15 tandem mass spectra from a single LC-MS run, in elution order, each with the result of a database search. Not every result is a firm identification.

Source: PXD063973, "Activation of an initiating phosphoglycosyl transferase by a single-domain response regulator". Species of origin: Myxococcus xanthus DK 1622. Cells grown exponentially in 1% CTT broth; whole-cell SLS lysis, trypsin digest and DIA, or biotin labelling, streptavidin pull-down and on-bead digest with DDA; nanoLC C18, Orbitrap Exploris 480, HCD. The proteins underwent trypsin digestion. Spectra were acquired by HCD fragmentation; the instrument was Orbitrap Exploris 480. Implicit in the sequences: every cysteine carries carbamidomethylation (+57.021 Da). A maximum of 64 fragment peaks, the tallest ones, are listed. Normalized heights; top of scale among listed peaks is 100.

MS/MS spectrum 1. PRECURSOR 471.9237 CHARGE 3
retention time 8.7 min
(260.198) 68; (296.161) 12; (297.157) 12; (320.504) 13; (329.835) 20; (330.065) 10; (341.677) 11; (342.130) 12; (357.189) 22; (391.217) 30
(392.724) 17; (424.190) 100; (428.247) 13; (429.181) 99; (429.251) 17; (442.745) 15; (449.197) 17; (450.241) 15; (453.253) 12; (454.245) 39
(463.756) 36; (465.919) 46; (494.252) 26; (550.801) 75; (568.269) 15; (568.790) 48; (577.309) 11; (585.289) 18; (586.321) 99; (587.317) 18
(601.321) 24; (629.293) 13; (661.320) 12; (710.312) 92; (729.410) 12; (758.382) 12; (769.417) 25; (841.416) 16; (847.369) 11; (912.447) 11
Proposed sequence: ELAGGEKKPEDLK
P(correct): 95%
Could also be: none
Peak annotations: 586.321 -> y11²⁺, 550.801 -> y10²⁺, 260.198 -> y2, 568.790 -> b11-H2O²⁺, 465.919 -> precursor-H2O³⁺, 391.217 -> y11³⁺, 601.321 -> y5, 429.251 -> y7²⁺, 342.130 -> internal PED, 729.410 -> y6, 296.161 -> b3-H2O, 577.309 -> y11-H2O²⁺

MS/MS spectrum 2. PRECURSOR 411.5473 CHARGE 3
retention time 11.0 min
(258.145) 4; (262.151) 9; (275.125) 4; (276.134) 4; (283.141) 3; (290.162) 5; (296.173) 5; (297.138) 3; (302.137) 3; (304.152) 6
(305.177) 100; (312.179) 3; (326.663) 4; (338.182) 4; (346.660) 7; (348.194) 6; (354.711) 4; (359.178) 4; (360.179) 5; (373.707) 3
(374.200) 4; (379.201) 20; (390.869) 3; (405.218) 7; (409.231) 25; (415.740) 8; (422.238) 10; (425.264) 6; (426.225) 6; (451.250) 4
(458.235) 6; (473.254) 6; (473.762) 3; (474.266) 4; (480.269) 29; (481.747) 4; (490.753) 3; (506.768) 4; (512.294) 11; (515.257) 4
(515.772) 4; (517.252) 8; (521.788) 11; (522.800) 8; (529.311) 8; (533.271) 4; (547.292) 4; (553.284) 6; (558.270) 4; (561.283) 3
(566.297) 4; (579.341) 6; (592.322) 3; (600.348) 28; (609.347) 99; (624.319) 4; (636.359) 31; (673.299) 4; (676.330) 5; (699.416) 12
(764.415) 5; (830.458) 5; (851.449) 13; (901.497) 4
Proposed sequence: SRDVVSDEAVR
P(correct): 30%
Could also be: none
Peak annotations: 379.201 -> y7-H2O²⁺, 458.235 -> b4, 676.330 -> y6, 474.266 -> y4

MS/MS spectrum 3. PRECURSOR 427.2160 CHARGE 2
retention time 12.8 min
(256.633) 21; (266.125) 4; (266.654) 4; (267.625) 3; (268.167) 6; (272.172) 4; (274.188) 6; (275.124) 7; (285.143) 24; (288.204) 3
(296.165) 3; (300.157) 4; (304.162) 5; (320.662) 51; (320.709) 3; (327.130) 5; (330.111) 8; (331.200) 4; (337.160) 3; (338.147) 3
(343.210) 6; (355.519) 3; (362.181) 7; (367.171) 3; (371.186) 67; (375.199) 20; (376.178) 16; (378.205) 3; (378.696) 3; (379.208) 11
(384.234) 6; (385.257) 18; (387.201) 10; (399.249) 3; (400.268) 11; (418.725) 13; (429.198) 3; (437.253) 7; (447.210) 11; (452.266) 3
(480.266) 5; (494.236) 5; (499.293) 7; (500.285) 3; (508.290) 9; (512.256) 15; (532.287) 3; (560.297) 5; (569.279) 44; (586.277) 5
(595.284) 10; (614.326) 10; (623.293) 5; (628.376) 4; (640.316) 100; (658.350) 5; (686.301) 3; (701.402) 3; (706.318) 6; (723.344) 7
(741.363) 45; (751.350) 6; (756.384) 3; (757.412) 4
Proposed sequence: no reliable match

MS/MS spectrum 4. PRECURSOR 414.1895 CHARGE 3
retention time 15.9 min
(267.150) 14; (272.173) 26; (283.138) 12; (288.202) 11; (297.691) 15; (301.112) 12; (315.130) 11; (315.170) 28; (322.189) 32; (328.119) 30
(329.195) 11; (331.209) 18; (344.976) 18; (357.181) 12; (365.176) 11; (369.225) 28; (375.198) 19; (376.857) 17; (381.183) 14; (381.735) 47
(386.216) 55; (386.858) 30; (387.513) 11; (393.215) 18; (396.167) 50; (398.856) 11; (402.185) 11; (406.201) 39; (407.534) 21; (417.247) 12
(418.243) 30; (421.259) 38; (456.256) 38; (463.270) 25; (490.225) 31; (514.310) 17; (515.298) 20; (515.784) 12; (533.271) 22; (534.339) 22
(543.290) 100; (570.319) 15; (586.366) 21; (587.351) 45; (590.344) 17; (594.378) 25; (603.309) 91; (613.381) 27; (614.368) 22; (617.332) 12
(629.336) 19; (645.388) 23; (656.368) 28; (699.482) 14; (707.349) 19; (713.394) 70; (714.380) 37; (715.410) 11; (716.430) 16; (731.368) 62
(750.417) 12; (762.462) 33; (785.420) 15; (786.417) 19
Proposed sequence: unknown
Some peaks fit a peptide that may have been co-isolated: LGLSSPPR, charge 2, m/z 413.74; its peaks: 272.173 -> y2, 369.225 -> y3, 456.256 -> y4, 543.290 -> y5, 656.368 -> y6, 713.394 -> y7

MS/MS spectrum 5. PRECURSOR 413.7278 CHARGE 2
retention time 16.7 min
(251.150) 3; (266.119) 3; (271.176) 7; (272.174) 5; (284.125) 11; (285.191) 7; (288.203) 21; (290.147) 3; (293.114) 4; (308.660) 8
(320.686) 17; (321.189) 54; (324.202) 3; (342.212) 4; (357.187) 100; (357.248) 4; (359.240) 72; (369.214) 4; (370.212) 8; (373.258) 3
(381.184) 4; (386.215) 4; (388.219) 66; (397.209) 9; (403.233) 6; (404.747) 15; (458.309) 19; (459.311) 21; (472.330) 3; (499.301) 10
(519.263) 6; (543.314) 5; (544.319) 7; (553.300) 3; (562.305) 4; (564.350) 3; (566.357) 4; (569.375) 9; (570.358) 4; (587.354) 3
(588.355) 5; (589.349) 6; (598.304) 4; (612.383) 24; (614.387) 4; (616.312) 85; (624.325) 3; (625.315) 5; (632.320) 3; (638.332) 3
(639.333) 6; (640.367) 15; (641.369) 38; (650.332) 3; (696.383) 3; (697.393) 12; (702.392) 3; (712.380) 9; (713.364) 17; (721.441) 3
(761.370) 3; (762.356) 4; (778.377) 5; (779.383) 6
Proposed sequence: LPPMPGSK
P(correct): 80%
Could also be: none
Peak annotations: 357.187 -> y7²⁺, 616.312 -> y6, 388.219 -> y4, 713.364 -> y7, 308.660 -> y6²⁺, 370.212 -> y4-H2O, 519.263 -> y5, 598.304 -> y6-H2O

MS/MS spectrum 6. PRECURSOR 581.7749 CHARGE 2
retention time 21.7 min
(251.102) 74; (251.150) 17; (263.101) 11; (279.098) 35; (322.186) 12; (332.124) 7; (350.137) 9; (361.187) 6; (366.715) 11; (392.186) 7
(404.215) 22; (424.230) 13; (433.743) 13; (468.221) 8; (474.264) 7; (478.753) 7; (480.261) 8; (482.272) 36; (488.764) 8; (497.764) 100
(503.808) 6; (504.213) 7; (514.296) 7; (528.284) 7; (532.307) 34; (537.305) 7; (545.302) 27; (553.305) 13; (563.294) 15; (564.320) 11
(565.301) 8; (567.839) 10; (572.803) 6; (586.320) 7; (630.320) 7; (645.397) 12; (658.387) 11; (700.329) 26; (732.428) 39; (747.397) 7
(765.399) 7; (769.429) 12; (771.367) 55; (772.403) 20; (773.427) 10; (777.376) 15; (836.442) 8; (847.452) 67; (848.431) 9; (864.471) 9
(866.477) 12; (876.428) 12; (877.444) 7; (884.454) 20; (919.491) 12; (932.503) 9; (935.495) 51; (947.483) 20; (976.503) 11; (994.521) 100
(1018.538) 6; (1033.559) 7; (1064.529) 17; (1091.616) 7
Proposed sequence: none found

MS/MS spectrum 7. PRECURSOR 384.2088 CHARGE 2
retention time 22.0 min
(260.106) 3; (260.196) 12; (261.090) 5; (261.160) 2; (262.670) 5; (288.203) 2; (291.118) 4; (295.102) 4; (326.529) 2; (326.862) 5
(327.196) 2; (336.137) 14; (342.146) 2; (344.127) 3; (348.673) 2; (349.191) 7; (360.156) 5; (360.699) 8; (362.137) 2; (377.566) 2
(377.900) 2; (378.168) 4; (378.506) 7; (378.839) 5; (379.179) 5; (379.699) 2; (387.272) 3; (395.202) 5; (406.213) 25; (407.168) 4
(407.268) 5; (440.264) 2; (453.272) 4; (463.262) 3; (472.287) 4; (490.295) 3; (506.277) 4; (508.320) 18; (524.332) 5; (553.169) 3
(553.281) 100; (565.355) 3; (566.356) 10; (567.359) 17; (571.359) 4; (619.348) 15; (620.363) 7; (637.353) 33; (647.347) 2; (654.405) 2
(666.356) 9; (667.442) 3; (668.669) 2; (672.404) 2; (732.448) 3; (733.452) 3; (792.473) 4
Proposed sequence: TLFGMAK
P(correct): 70%
Could also be: none
Peak annotations: 553.281 -> y5, 406.213 -> y4, 336.137 -> internal FGM, 666.356 -> y6, 349.191 -> y3, 260.106 -> internal GMA

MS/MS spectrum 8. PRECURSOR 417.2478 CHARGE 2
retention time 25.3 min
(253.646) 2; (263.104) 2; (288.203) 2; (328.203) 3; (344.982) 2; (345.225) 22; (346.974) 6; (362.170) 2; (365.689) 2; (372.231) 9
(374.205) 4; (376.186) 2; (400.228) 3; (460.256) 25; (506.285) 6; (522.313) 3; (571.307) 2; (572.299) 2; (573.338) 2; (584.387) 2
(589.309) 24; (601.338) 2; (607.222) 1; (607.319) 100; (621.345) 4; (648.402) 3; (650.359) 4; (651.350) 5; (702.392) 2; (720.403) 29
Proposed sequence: ILFDVAR
P(correct): 80%
Could also be: LLFDVAR, probability 5%
I/L variants: identical fragment masses.
Peak annotations under the best match: 607.319 -> y5, 720.403 -> y6, 460.256 -> y4, 589.309 -> y5-H2O, 345.225 -> y3, 328.203 -> y3-NH3, 263.104 -> internal FD, 362.170 -> internal FDV, 376.186 -> internal LFD, 702.392 -> y6-H2O

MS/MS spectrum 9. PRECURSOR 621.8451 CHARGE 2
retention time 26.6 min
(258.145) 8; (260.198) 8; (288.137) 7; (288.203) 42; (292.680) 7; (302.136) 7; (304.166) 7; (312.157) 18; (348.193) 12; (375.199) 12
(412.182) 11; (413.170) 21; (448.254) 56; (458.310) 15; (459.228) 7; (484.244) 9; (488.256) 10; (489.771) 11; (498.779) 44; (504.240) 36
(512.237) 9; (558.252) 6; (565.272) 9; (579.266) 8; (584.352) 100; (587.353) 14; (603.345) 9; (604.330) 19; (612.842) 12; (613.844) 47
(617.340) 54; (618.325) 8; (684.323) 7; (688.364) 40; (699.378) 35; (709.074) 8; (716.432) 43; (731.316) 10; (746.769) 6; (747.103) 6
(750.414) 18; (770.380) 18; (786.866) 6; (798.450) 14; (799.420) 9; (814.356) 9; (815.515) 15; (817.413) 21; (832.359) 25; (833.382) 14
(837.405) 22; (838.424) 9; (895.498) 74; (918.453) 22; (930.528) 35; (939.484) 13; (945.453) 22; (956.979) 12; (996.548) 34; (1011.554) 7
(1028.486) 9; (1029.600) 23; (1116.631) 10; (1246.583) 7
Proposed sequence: FVTPVDPGALAR
P(correct): 90%
Could also be: none
Peak annotations: 584.352 -> y6, 895.498 -> y9, 448.254 -> y9²⁺, 498.779 -> y10²⁺, 699.378 -> y7, 996.548 -> y10, 312.157 -> internal PVD, 798.450 -> y8, 612.842 -> precursor-H2O²⁺, 348.193 -> b3, 489.771 -> y10-H2O²⁺, 292.680 -> y6²⁺

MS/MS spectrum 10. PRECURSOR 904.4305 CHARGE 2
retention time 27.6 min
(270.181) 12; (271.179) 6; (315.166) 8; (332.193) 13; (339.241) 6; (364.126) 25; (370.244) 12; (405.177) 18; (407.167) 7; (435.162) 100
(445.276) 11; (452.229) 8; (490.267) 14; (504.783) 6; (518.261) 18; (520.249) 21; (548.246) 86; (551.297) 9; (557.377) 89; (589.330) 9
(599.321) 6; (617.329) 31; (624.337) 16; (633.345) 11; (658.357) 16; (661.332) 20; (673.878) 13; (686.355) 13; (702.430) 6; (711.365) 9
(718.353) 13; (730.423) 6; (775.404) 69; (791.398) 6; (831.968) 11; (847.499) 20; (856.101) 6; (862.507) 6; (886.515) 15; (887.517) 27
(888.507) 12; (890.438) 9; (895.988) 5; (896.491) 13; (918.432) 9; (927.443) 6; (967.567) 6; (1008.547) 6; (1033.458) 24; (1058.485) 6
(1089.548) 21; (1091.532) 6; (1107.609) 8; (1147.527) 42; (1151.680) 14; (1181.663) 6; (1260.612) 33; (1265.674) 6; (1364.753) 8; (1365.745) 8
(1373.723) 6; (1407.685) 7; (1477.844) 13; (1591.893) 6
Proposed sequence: unassigned

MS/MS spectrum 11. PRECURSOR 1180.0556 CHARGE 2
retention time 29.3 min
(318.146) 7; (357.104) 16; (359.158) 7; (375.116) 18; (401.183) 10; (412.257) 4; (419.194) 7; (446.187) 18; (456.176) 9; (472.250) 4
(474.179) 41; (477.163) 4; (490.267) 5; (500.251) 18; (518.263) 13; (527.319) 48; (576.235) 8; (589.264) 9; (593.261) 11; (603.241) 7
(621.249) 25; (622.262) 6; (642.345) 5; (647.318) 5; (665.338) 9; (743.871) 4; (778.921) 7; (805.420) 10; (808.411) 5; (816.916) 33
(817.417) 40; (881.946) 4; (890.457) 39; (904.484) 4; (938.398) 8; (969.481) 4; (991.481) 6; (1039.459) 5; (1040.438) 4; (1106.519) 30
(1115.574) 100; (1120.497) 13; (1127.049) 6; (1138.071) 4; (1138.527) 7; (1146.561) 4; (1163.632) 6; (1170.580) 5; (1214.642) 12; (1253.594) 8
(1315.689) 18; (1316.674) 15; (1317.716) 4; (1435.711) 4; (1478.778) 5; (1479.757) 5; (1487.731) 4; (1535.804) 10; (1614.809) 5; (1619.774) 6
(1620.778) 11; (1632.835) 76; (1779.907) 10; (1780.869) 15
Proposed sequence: unidentified

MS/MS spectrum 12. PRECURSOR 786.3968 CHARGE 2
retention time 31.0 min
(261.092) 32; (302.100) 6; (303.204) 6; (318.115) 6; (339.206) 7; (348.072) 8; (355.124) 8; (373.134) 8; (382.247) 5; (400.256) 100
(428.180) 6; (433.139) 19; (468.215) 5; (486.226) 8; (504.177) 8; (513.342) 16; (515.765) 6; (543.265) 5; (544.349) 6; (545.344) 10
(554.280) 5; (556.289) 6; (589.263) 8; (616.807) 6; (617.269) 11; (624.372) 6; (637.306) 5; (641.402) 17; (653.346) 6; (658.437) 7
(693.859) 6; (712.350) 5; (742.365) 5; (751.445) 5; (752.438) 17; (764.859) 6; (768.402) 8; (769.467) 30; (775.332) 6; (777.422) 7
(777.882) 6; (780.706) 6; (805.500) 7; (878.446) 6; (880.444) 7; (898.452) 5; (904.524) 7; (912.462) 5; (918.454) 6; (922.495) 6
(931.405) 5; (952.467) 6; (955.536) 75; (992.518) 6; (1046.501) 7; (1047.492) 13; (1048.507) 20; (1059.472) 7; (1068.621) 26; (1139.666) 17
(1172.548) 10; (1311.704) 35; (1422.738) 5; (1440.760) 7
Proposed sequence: none found

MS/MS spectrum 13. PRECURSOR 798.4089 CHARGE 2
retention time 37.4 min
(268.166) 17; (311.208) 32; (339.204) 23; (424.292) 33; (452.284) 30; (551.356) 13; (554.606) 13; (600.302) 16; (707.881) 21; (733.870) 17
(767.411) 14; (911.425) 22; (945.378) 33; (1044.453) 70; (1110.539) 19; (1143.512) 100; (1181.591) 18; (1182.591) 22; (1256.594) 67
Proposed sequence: unknown

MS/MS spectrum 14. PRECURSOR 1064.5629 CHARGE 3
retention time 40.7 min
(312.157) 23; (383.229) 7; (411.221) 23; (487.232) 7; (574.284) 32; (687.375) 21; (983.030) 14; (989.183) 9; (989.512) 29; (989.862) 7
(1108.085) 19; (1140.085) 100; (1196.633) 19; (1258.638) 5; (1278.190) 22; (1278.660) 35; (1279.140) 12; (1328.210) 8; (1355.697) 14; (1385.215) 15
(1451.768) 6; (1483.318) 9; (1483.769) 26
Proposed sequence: no peptide assigned

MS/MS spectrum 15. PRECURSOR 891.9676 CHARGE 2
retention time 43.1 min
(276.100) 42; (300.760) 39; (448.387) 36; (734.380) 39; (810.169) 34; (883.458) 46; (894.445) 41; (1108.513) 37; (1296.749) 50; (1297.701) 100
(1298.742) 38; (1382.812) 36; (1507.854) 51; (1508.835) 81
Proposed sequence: unidentified